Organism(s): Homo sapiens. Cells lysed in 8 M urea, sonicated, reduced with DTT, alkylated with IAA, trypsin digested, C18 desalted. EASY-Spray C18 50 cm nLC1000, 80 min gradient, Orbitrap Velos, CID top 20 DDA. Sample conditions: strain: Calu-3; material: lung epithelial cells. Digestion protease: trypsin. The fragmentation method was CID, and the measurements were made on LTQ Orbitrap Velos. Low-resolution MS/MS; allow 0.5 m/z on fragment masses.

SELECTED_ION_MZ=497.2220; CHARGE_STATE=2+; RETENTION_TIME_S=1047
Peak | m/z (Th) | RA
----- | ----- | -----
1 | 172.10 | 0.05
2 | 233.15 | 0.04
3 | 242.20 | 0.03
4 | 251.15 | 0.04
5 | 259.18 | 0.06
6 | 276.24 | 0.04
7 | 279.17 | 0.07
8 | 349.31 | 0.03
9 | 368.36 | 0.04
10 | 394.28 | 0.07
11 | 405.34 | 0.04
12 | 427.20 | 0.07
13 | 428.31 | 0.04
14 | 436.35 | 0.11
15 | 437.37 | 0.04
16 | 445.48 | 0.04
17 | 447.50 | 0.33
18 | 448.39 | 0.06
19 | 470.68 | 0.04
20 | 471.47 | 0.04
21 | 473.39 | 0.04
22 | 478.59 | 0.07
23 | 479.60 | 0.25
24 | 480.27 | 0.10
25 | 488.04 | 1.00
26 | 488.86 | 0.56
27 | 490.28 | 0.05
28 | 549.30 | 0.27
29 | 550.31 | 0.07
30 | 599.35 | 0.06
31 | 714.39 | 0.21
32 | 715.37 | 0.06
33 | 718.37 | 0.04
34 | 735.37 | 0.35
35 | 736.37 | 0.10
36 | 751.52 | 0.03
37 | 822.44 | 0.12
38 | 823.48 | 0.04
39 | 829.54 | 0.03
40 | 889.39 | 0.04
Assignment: NGSWGSEEK
Match probability: 99%
Error: +9.6 ppm
Backbone bonds with an ion: 5 of 8
Protein match: Galectin-4 (LGALS4, P56470)
Observed mass: 992.429 Da
Residues the ladder does not order: N1-G2, G5-S6, E8-K9
Annotation:
| m/z | ion |
|---|---|
| 172.10 | b2 |
| 242.20 | b3-NH3 |
| 276.24 | y2 |
| 368.36 | y6 2+ |
| 405.34 | y3 |
| 427.20 | b4-H2O |
| 488.04 | precursor-H2O 2+ |
| 549.30 | y5 |
| 550.31 | y5 M+1 |
| 735.37 | y6 |
| 736.37 | y6 M+1 |
| 822.44 | y7 |
| 823.48 | y7 M+1 |